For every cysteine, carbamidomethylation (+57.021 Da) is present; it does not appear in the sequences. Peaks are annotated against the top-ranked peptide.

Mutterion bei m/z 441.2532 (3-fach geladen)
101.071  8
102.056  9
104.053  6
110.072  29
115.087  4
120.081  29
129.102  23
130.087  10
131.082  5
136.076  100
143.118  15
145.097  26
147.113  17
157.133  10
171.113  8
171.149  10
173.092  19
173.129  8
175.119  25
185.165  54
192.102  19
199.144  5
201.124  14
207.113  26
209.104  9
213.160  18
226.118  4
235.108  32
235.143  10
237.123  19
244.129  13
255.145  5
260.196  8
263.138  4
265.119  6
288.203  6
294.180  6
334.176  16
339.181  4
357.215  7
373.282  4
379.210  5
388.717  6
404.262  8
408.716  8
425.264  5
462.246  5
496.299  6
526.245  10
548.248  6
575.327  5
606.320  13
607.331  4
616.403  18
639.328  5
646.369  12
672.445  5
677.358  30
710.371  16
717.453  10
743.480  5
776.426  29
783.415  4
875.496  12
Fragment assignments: 175.119 y1+ | 404.262 y3+ | 606.320 y5+ | 677.358 y6+ | 339.181 y6++ | 776.426 y7+ | 388.717 y7++ | 875.496 y8+ | 213.160 b2+ | 185.165 a2+ | 334.176 internal VAY | 357.215 internal VVAS | 136.076 imm. Y
Likeliest peptide: LVAYVVASDTKR - very strong, 99%
PTMs: none
Molecular formula: C59H100N16O18
Bonds covered: 7 of 11
Source protein: Non-ribosomal peptide synthase/polyketide synthase (MXAN_4299, Q1D4E9)
Location: 976-987
Observed mass: 1320.738 Da

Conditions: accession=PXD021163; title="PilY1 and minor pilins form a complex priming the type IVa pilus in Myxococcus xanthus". The sample analysed here came from Myxococcus xanthus DK 1622. Peptides were produced with trypsin as the protease. Recorded on Q Exactive.